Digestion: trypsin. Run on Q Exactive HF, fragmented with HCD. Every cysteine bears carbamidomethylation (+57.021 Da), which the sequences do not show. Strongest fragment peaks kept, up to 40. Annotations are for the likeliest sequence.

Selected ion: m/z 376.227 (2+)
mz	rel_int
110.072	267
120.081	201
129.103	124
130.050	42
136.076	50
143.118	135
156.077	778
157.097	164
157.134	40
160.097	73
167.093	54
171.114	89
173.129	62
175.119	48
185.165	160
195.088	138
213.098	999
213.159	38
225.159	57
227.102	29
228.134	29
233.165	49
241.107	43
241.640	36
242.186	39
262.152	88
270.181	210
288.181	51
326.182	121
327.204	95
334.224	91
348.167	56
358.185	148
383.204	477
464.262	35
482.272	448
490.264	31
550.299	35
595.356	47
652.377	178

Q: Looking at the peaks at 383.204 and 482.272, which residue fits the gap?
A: Taking the difference yields 99.068, in agreement with valine (V), residue mass 99.068.

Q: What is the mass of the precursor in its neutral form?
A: 750.439 Da, the result of (m/z minus 1.00728) times 2.

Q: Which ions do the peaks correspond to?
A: H immonium 110.072; a2 129.103; int GI-28 143.118; y1 156.077; b2 157.097; int GI 171.114; int IV-28 185.165; y2-18 195.088; y2 213.098; int IV 213.159; int GIG 228.134; y5(2+) 241.640; a3 242.186; b3 270.181; y3 326.182; int GIVG 327.204; y4 383.204; y5 482.272; y6 595.356; y7 652.377

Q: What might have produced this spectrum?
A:
1. VGIVGIGH [high]

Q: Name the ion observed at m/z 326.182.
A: mz=326.182; ion=y3; description=the last 3 residues (IGH), charge 1+

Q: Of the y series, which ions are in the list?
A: y1, y2, y3, y4, y5, y6 and y7.